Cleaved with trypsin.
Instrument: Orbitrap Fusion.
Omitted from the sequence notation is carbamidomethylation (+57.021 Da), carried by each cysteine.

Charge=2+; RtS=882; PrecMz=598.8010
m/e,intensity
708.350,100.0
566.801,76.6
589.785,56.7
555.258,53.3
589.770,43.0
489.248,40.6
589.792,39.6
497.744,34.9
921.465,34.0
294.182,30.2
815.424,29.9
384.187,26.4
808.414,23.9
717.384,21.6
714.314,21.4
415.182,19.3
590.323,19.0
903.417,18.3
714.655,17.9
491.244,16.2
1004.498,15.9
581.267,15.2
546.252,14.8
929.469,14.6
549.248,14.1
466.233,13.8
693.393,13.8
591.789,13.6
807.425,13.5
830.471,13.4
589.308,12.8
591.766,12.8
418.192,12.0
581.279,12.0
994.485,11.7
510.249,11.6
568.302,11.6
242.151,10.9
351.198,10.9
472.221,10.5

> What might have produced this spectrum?
KM(+15.99)NVPTTDFK
Conf.: near certain

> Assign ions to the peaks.
y6 at 708.35, precursor-CH4SO²⁺ at 566.80, b4 at 489.25, precursor-H2O²⁺ at 589.79, y8 at 921.47, y2 at 294.18, int. PTTD at 415.18, b8 at 903.42, y9-CH4SO at 1004.50, y7 at 807.43, y4 at 510.25, b5-H2O at 568.30, b4-NH3 at 472.22

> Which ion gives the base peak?
The peak at m/z 708.350 is the ion y6, which here means the last 6 residues (PTTDFK), charge 1+.

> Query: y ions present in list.
y2, y4, y6, y7 and y8.

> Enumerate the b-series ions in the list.
b4 and b8.